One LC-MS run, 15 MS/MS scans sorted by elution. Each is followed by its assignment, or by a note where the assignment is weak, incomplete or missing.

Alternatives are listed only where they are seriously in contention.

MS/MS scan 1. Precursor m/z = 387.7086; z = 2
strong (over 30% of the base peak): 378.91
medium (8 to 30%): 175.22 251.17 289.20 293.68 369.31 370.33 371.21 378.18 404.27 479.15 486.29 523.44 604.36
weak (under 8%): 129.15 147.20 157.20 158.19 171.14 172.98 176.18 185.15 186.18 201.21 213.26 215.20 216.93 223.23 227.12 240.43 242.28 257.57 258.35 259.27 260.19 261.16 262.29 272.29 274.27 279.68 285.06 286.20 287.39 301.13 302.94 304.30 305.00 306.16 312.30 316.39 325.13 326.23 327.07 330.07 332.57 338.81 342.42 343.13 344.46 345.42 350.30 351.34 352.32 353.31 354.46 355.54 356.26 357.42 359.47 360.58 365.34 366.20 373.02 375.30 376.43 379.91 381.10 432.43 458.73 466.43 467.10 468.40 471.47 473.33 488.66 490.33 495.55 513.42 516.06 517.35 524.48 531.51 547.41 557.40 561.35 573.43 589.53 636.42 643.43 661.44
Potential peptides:
- LGSIDNR (prob. 99%)
Chemical formula: C31H55N11O12
Theoretical neutral mass: 773.4032 Da
Identified fragments: 171.14 b2+; 175.22 y1+; 289.20 y2+; 293.68 y5-H2O++; 378.91 precursor-H2O++; 404.27 y3+; 486.29 b5+; 517.35 y4+; 604.36 y5+; 661.44 y6+

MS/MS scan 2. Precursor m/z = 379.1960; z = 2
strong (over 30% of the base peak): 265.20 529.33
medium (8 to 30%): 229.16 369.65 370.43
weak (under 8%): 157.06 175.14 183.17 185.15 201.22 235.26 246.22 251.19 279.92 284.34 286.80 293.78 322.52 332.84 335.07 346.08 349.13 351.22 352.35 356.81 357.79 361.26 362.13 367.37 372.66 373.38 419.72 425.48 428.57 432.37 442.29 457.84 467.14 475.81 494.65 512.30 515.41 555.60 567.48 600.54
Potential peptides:
- LDPADAR (prob. 99%)
Chemical formula: C31H52N10O12
Theoretical neutral mass: 756.3766 Da
Identified fragments: 175.14 y1+; 201.22 a2+; 229.16 b2+; 246.22 y2+; 265.20 y5++; 361.26 y3+; 370.43 precursor-H2O++; 529.33 y5+

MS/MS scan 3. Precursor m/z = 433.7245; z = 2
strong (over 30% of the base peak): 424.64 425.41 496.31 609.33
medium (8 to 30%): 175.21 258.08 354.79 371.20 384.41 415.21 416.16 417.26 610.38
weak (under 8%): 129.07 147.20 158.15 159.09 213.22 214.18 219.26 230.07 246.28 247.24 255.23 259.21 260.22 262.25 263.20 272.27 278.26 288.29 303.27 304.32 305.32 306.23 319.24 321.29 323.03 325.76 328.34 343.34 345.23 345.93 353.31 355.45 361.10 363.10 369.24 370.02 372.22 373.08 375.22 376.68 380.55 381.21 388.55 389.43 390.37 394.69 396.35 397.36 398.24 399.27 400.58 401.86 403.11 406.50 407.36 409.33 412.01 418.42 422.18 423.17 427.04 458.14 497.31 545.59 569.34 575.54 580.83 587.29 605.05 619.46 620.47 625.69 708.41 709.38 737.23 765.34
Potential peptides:
- TGVLSM[+15.9949]SR (prob. 99%)
Chemical formula: C34H63N11O13S
Theoretical neutral mass: 865.4328 Da
Identified fragments: 158.15 y1-NH3+; 159.09 b2+; 175.21 y1+; 258.08 b3+; 262.25 y2+; 343.34 a4+; 354.79 y6++; 371.20 b4+; 372.22 b4+ isotope; 409.33 y3+; 424.64 precursor-H2O++; 458.14 b5+; 496.31 y4+; 497.31 y4+ isotope; 587.29 b6-H2O+; 609.33 y5+; 610.38 y5+ isotope; 708.41 y6+; 709.38 y6+ isotope

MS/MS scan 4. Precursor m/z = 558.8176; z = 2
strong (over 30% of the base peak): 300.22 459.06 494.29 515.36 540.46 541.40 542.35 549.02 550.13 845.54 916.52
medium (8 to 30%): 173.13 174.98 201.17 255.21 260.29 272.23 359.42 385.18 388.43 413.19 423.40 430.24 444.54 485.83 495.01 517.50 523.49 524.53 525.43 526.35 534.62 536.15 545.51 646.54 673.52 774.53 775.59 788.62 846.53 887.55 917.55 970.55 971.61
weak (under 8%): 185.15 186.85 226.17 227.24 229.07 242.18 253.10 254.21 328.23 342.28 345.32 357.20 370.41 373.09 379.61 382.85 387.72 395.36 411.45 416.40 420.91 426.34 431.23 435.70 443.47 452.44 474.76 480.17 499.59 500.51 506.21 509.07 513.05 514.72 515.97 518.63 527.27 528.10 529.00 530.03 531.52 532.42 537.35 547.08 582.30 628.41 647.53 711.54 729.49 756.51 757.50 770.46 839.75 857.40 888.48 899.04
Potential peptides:
- SLAAQEEKIK (prob. 99%)
Chemical formula: C48H85N13O17
Theoretical neutral mass: 1115.6186 Da
Protein: Spectrin alpha chain (CGI_10025721, K1R401)
Species: Magallana gigas
Identified fragments: 173.13 a2+; 201.17 b2+; 254.21 b3-H2O+; 260.29 y2+; 272.23 b3+; 370.41 y3-H2O+; 388.43 y3+; 423.40 y7++; 459.06 y8++; 485.83 b9++; 515.36 y9++; 517.50 y4+; 518.63 y4+ isotope; 550.13 precursor-H2O++; 582.30 b6-H2O+; 628.41 y5-H2O+; 646.54 y5+; 647.53 y5+ isotope; 729.49 b7+; 756.51 y6-H2O+; 757.50 y6-NH3+; 774.53 y6+; 775.59 y6+ isotope; 845.54 y7+; 846.53 y7+ isotope; 916.52 y8+; 917.55 y8+ isotope; 970.55 b9+; 971.61 b9+ isotope

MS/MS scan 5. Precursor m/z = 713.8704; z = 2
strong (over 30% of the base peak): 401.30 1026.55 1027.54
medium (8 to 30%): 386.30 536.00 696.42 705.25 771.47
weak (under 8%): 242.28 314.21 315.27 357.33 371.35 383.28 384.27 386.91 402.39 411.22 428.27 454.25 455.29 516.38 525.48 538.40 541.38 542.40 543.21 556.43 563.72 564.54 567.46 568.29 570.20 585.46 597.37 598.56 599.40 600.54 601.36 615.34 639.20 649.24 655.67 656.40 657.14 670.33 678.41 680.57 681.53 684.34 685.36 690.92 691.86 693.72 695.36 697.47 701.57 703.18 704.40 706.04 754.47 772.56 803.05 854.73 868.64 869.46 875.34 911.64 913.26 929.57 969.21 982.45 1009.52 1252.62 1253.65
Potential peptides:
- INEAIDVRDPER (prob. 99%)
Chemical formula: C59H99N19O22
Theoretical neutral mass: 1425.7212 Da
Identified fragments: 383.28 y3-H2O+; 386.30 y6++; 401.30 y3+; 402.39 y3+ isotope; 428.27 b4+; 536.00 y9++; 656.40 b6+; 705.25 precursor-H2O++; 771.47 y6+; 772.56 y6+ isotope; 911.64 b8+; 1009.52 b9-NH3+; 1026.55 b9+; 1027.54 b9+ isotope; 1252.62 b11+; 1253.65 b11+ isotope

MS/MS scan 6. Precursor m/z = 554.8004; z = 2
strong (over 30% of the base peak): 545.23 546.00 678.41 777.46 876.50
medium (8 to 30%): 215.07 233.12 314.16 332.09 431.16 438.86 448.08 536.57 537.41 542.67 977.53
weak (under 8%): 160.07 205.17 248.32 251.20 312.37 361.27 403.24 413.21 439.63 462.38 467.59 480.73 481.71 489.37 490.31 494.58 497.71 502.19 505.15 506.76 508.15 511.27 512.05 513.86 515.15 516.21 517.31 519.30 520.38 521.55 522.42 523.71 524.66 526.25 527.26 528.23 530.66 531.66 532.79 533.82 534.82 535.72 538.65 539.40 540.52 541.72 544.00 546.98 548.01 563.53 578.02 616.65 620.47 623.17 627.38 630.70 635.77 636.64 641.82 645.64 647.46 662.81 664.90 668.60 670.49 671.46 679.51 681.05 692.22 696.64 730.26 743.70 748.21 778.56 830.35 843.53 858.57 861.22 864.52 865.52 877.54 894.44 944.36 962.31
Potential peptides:
- MTVVDTTITK (prob. 99%)
Chemical formula: C47H85N11O17S
Theoretical neutral mass: 1107.5846 Da
Protein: G patch domain-containing protein 1 (A0A8W8JXI4)
Species: Magallana gigas
Identified fragments: 205.17 a2+; 215.07 b2-H2O+; 233.12 b2+; 314.16 b3-H2O+; 332.09 b3+; 361.27 y3+; 403.24 a4+; 413.21 b4-H2O+; 431.16 b4+; 438.86 y8++; 462.38 y4+; 546.00 precursor-H2O++; 678.41 y6+; 679.51 y6+ isotope; 777.46 y7+; 778.56 y7+ isotope; 876.50 y8+; 877.54 y8+ isotope; 977.53 y9+

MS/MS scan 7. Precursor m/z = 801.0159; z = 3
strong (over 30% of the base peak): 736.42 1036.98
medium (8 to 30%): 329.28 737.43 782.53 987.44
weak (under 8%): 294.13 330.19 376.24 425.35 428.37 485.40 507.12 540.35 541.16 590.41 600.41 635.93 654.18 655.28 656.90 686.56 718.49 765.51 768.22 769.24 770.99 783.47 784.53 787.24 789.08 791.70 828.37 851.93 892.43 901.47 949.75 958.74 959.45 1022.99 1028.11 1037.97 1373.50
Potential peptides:
- QQEVEEDQEEEAEEVDGVPGR (prob. 90%)
Chemical formula: C96H149N27O45
Theoretical neutral mass: 2400.0201 Da
Identified fragments: 329.28 y3+; 851.93 b14++; 892.43 b15-H2O++; 901.47 b15++; 987.44 b17++; 1028.11 b18-H2O++; 1036.98 b18++

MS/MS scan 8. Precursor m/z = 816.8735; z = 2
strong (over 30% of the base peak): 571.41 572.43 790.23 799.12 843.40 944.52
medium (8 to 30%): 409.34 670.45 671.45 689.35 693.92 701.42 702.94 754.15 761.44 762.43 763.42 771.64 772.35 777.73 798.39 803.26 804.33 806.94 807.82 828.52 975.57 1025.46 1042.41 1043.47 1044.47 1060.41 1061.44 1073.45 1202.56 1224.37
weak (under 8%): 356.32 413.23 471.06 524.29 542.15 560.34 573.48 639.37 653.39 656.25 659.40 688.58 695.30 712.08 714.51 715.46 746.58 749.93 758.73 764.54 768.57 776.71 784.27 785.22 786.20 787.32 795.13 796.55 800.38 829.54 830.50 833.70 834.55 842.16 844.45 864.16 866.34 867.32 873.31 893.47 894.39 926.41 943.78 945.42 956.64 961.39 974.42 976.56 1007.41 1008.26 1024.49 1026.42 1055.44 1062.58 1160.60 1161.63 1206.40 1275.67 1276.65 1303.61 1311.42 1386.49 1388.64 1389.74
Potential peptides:
- DLTTEETPSSYSFR (prob. 99%)
Chemical formula: C70H105N17O28
Theoretical neutral mass: 1631.7315 Da
Protein: Cadherin domain-containing protein (A0A8W8I323)
Species: Magallana gigas
Identified fragments: 409.34 y3+; 413.23 b4-H2O+; 542.15 b5-H2O+; 560.34 b5+; 659.40 y5+; 689.35 b6+; 693.92 y12-H2O++; 702.94 y12++; 772.35 b7-H2O+; 790.23 b7+; 807.82 precursor-H2O++; 843.40 y7+; 844.45 y7+ isotope; 926.41 y8-H2O+; 944.52 y8+; 945.42 y8+ isotope; 974.42 b9+; 1043.47 b10-H2O+; 1044.47 b10-H2O+ isotope; 1055.44 y9-H2O+; 1073.45 y9+; 1202.56 y10+; 1224.37 b11+; 1303.61 y11+; 1311.42 b12+

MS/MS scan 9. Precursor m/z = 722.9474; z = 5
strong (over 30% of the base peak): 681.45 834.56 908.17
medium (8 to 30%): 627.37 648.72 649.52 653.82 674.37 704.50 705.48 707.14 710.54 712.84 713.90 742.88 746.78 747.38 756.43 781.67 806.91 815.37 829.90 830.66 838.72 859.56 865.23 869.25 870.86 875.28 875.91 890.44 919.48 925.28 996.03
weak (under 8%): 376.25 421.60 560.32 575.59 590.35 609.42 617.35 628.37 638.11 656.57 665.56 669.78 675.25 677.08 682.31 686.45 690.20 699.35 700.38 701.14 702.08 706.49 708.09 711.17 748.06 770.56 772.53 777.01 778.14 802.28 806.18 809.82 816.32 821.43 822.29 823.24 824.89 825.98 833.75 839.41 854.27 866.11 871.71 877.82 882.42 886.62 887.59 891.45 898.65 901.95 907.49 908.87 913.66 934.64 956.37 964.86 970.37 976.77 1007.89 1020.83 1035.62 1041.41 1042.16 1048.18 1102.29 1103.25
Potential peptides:
- LM[+15.9949]QTHPDQAEQIYEHQRDINEQWNTLTQK (prob. 98%)
Chemical formula: C154H236N46O53S
Theoretical neutral mass: 3609.6907 Da
Protein: Spectrin alpha chain (CGI_10025721, K1R401)
Species: Magallana gigas
Identified fragments: 376.25 y3+; 590.35 y5+; 627.37 b5+; 628.37 b5+ isotope; 704.50 y6+; 839.41 b7+; 865.23 b21+++; 890.44 y7+; 891.45 y7+ isotope; 908.17 b22+++; 919.48 b15++

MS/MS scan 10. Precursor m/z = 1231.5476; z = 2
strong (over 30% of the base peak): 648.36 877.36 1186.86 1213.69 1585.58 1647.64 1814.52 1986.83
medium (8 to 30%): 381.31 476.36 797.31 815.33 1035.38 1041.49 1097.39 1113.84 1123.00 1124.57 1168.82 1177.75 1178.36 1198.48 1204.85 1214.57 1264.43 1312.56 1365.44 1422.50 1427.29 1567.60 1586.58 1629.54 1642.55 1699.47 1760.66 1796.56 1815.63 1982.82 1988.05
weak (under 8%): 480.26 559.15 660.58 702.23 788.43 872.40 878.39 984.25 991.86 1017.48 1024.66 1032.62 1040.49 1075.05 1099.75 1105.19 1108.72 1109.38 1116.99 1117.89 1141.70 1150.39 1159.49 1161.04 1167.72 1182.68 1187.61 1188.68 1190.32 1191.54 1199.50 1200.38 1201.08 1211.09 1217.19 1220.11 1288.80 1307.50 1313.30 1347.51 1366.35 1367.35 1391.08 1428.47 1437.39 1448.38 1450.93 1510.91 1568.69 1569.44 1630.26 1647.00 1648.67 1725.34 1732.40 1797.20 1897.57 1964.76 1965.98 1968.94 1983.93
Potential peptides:
- GVATM[+15.9949]PEIGYDNTGYGGDPAVYQA (prob. 99%)
Chemical formula: C107H156N26O39S
Theoretical neutral mass: 2461.0744 Da
Identified fragments: 480.26 y4+; 648.36 y6+; 702.23 b7+; 797.31 b8-H2O+; 815.33 b8+; 872.40 b9+; 877.36 y9+; 878.39 y9+ isotope; 1017.48 b10-H2O+; 1035.38 b10+; 1040.49 y10+; 1097.39 y11+; 1150.39 b11+; 1198.48 y12+; 1199.50 y12+ isotope; 1264.43 b12+; 1312.56 y13+; 1347.51 b13-H2O+; 1365.44 b13+; 1366.35 b13+ isotope; 1422.50 b14+; 1567.60 b15-H2O+; 1585.58 b15+; 1586.58 b15+ isotope; 1629.54 y16-H2O+; 1642.55 b16+; 1647.64 y16+; 1648.67 y16+ isotope; 1760.66 y17+; 1814.52 b18+; 1815.63 b18+ isotope; 1964.76 b20-H2O+; 1982.82 b20+; 1983.93 b20+ isotope; 1986.83 y19+

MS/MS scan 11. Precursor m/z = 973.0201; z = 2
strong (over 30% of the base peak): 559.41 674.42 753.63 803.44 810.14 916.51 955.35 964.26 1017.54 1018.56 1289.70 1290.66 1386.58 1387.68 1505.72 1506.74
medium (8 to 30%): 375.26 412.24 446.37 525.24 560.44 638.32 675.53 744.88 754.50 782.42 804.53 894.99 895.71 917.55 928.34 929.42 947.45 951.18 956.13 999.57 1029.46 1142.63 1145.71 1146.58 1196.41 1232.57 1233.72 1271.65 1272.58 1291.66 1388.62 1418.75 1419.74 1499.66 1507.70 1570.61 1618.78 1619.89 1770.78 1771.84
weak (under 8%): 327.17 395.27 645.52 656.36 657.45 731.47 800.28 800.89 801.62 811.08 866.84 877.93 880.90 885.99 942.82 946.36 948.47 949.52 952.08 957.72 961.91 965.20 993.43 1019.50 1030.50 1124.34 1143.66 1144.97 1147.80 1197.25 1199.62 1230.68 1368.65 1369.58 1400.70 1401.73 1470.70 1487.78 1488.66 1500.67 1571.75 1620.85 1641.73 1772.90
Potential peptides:
- GVGIISEGSKTIEDIAAER (prob. 99%)
Chemical formula: C82H141N23O31
Theoretical neutral mass: 1944.0164 Da
Protein: Sodium/potassium-transporting ATPase subunit alpha (CGI_10005591, K1R0L4)
Species: Magallana gigas
Identified fragments: 327.17 b4+; 375.26 y3+; 412.24 a5+; 446.37 y4+; 559.41 y5+; 560.44 y5+ isotope; 638.32 b7-H2O+; 645.52 y12++; 674.42 y6+; 675.53 y6+ isotope; 753.63 y14++; 782.42 b9-H2O+; 800.28 b9+; 803.44 y7+; 804.53 y7+ isotope; 810.14 y15++; 894.99 y17++; 916.51 y8+; 917.55 y8+ isotope; 928.34 b10+; 964.26 precursor-H2O++; 999.57 y9-H2O+; 1017.54 y9+; 1018.56 y9+ isotope; 1029.46 b11+; 1030.50 b11+ isotope; 1142.63 b12+; 1143.66 b12+ isotope; 1145.71 y10+; 1146.58 y10+ isotope; 1232.57 y11+; 1233.72 y11+ isotope; 1271.65 b13+; 1272.58 b13+ isotope; 1289.70 y12+; 1290.66 y12+ isotope; 1368.65 b14-H2O+; 1369.58 b14-NH3+; 1386.58 b14+; 1387.68 b14+ isotope; 1400.70 y13-H2O+; 1418.75 y13+; 1419.74 y13+ isotope; 1487.78 y14-H2O+; 1488.66 y14-NH3+; 1499.66 b15+; 1500.67 b15+ isotope; 1505.72 y14+; 1506.74 y14+ isotope; 1618.78 y15+; 1619.89 y15+ isotope; 1641.73 b17+; 1770.78 b18+; 1771.84 b18+ isotope

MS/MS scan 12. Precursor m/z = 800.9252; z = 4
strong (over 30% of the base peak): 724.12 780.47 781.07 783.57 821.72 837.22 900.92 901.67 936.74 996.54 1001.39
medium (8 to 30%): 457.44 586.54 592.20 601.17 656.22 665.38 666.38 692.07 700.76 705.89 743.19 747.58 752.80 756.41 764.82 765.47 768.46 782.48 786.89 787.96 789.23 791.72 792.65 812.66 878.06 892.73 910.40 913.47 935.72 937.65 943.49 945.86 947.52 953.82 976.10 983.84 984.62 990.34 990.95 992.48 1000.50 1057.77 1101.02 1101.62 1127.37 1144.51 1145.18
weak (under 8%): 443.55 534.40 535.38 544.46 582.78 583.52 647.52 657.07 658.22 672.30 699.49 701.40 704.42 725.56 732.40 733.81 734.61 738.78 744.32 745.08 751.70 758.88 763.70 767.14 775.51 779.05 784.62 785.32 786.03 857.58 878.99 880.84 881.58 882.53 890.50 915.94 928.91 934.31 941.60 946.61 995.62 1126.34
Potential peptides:
- TIQNSQKISSLEAQLLDAQELANEETKAK (prob. 99%)
Chemical formula: C135H230N38O51
Theoretical neutral mass: 3199.6572 Da
Protein: Myosin heavy chain, non-muscle (CGI_10008717, K1QXX7)
Species: Magallana gigas
Identified fragments: 457.44 b8++ or b4+; 601.17 y16+++ or b11++; 665.38 b12++; 672.30 b6+; 724.12 y13++; 764.82 b14++; 780.47 y14++; 782.48 b7-H2O+; 821.72 b15++; 837.22 y15++; 878.06 b16++; 890.50 y8+; 900.92 y16++; 913.47 b8+; 935.72 b17++; 936.74 y17++; 996.54 y27+++; 1000.50 b9+; 1001.39 y18++; 1057.77 y19++; 1101.02 y20++; 1144.51 y21++

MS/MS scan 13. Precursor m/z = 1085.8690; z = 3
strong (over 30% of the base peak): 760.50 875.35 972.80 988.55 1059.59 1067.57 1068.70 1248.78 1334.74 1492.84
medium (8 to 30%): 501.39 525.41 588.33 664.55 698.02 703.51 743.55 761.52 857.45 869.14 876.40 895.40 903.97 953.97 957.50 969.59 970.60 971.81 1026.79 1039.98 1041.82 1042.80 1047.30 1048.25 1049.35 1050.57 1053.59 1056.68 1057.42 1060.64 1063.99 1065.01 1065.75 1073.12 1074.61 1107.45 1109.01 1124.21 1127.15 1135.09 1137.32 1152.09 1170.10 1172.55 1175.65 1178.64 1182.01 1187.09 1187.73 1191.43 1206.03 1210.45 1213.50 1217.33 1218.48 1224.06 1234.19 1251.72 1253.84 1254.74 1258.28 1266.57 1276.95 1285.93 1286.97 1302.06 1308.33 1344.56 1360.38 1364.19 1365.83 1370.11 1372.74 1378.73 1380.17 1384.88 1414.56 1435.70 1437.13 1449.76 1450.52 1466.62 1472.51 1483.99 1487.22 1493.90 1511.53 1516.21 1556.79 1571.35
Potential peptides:
- TNDINKPEGIPANTILDYVQAIDGDSDNPR (prob. 99%)
Chemical formula: C138H219N39O52
Theoretical neutral mass: 3254.5691 Da
Identified fragments: 501.39 y4+; 588.33 y5+; 703.51 y6+; 760.50 y7+; 761.52 y7+ isotope; 857.45 y8-H2O+; 875.35 y8+; 876.40 y8+ isotope; 903.97 b17++; 969.59 b9+; 988.55 y9+; 1059.59 y10+; 1060.64 y10+ isotope; 1187.73 y11+; 1191.43 b22++; 1248.78 b23++; 1285.93 y24++; 1334.74 b25++; 1435.70 b27++; 1449.76 y13+; 1492.84 b28++

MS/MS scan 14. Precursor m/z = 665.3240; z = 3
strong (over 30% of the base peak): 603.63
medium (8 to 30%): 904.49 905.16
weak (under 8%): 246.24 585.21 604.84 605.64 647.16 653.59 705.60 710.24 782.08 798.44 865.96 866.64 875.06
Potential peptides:
- GEPDWGGLDDLLHDLDVK (prob. 60%)
Identified fragments: 585.21 b5+; 603.63 y16+++; 705.60 y13++; 798.44 y14++; 875.06 b16++; 904.49 y16++

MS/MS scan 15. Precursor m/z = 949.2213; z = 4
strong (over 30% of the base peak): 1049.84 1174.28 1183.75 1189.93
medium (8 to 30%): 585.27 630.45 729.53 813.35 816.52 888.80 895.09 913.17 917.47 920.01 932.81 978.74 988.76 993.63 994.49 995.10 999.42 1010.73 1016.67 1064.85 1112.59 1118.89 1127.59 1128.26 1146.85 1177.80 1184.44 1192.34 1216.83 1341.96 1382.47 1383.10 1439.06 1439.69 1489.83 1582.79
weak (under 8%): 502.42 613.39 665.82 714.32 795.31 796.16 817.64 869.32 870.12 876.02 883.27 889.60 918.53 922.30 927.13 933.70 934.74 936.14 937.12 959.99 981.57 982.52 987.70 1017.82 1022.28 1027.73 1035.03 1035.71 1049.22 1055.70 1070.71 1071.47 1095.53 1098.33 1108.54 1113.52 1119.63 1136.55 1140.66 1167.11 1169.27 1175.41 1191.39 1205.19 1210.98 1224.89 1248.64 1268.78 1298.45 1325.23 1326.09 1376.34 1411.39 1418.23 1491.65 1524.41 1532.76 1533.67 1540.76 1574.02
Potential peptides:
- NIEDIEVWLGEIEGQLMSEDYGKDLTSVQNLQK (prob. 99%)
Chemical formula: C165H261N41O59S
Theoretical neutral mass: 3792.8404 Da
Protein: Spectrin alpha chain (CGI_10025721, K1R401)
Species: Magallana gigas
Identified fragments: 502.42 y4+; 585.27 b5+; 613.39 y5-NH3+; 630.45 y5+; 714.32 b6+; 729.53 y6+; 813.35 b7+; 816.52 y7+; 817.64 y7+ isotope; 895.09 y24+++; 913.17 y16++; 917.47 y8+; 918.53 y8+ isotope; 920.01 b16++; 932.81 y25+++; 978.74 y17++; 981.57 b8-H2O+; 982.52 b8-NH3+; 999.42 b8+; 1035.03 y18++; 1095.53 b9-NH3+; 1112.59 b9+; 1113.52 b9+ isotope; 1127.59 y20++ or y10-H2O+; 1146.85 y30+++; 1189.93 y31+++; 1192.34 y21++; 1248.64 y22++; 1325.23 b23++; 1341.96 y24++; 1383.10 b24++; 1439.06 b25++; 1489.83 b26++; 1582.79 b28++

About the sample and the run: The sample was prepared from Magallana gigas. Sample conditions: material: gill mitochondria. The proteins underwent trypsin digestion. Precursor fragmentation: CID. Fragment m/z values are accurate only to about 0.5.